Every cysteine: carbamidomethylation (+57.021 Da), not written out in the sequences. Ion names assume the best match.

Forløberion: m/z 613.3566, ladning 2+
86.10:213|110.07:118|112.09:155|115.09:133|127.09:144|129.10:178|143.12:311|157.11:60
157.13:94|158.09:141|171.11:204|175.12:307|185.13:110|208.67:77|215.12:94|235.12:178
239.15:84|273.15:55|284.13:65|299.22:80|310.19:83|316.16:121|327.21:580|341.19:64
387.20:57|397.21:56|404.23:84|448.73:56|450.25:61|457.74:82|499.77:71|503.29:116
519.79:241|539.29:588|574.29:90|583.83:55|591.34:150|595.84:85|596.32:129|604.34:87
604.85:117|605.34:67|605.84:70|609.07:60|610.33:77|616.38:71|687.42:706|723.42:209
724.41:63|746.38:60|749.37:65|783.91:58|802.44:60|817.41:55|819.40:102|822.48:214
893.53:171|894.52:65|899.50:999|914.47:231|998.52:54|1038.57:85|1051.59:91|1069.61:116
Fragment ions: 175.12 [y_1] | 404.23 [y_4] | 503.29 [y_5] | 616.38 [y_6] | 687.42 [y_7] | 802.44 [y_8] | 899.50 [y_9] | 450.25 [y_9++] | 171.11 [b_2] | 327.21 [b_3] | 539.29 [b_5] | 610.33 [b_6] | 723.42 [b_7] | 822.48 [b_8] | 893.53 [b_9] | 1051.59 [b_11] | 157.11 [y_1-H2O] | 158.09 [y_1-NH3] | 215.12 [y_2-NH3] | 316.16 [y_3-NH3] | 387.20 [y_4-NH3] | 1038.57 [y_10-NH3] | 519.79 [y_10-NH3++] | 310.19 [b_3-NH3] | 143.12 [a_2] | 299.22 [a_3] | 604.34 [parent-H2O++] | 604.85 [parent-NH3++] | 157.13 [internal-AI-CO] | 185.13 [internal-AI] | 284.13 [internal-PDA] | 397.21 [internal-PDAI] | 86.10 [L/I immonium] | 112.09 [R-NH3 immonium]
Sequence: AVRPDAIVATGR
Confidence: very high, 99%
Mods: none; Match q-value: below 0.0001; Neutral mass: 1224.699 Da

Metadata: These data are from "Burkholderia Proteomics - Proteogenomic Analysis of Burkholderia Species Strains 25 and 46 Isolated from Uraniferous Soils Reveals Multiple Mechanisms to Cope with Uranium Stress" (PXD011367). The material is from Burkholderia sp. H5.7(2011). Conditions of this sample: strain: SRS-46; genome: SAMN08567954; material: cells; treatment: untreated (no uranium); dose: 0 µM uranium; time: 1 day; medium: 4 M medium with 0.04% yeast extract. Digested with trypsin. The mass spectrometer was Q Exactive.